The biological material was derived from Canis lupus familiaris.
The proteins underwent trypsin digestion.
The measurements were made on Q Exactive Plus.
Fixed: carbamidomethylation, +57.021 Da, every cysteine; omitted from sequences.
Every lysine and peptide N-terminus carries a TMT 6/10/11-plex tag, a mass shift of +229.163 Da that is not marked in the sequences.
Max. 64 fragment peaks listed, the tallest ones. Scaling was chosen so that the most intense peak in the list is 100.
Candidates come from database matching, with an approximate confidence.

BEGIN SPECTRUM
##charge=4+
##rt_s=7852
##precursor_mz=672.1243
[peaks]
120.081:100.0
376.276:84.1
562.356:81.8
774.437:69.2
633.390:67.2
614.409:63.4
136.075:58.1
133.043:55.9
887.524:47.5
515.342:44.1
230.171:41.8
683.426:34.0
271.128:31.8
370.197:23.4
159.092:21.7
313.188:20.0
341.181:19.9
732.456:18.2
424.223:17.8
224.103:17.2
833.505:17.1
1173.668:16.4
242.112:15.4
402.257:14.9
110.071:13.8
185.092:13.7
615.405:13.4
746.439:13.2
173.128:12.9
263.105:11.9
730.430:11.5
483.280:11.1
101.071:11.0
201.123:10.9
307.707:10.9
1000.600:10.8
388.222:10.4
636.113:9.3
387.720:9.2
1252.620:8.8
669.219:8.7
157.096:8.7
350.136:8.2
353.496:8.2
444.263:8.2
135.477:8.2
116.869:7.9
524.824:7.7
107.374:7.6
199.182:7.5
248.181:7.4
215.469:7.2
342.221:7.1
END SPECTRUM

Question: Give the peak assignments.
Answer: 376.276 -> y1 +K, 562.356 -> y2 +W, 633.390 -> y3 +A, 732.456 -> y4 +V, 833.505 -> y5 +T, 1173.668 -> y9, 402.257 -> b2 +AT, 515.342 -> b3 +L, 614.409 -> b4 +V, 774.437 -> b5 +C, 887.524 -> b6 +L, 1000.600 -> b7 +I, 746.439 -> a5, 157.096 -> internal GV, 173.128 -> internal IS-CO, 185.092 -> internal PS, 201.123 -> internal IS, 224.103 -> internal PSG-H2O, 242.112 -> internal PSG, 341.181 -> internal PSGV, 350.136 -> internal SDF, 120.081 -> F immonium, 133.043 -> C(cam) immonium, 136.075 -> Y immonium, 159.092 -> W immonium, 230.171 -> tag ion

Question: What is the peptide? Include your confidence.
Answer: ATLVCLISDFYPSGVTVAWK - very high

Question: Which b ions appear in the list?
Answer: b2, b3, b4, b5, b6 and b7.